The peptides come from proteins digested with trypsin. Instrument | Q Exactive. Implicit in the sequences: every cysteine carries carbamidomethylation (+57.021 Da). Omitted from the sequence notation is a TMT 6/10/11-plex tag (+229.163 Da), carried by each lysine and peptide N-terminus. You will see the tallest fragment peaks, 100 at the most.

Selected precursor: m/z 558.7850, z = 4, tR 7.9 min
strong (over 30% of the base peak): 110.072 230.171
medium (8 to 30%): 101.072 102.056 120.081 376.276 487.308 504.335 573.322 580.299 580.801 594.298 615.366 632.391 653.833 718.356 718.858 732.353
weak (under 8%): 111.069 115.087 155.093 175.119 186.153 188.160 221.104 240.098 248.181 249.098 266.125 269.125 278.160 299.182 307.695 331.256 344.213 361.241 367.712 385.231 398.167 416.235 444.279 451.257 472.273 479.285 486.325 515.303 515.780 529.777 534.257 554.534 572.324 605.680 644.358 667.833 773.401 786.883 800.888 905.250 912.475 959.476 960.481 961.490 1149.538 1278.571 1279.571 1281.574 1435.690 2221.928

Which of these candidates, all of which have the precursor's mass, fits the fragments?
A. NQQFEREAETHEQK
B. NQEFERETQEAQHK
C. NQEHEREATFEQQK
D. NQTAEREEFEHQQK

It's D: NQTAEREEFEHQQK. Matching b and y ions: 4 for A, 3 for B, 7 for C and 15 for D.

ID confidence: strong, 90%
Fragment matches: 101.072 (imm. Q) | 102.056 (imm. E) | 110.072 (imm. H) | 120.081 (imm. F) | 230.171 (cleaved tag) | 266.125 (internal HQ) | 344.213 (b1) | 376.276 (y1) | 385.231 (y4(2+)) | 444.279 (a2) | 472.273 (b2) | 486.325 (y2-H2O) | 487.308 (y2-NH3) | 504.335 (y2) | 529.777 (b7(2+)) | 534.257 (b11(3+)) | 554.534 (precursor-NH3(4+)) | 573.322 (b3) | 594.298 (b8(2+)) | 615.366 (y3-NH3) | 632.391 (y3) | 644.358 (b4) | 667.833 (b9(2+)) | 732.353 (b10(2+)) | 773.401 (b5) | 800.888 (b11(2+)) | 912.475 (b6-NH3)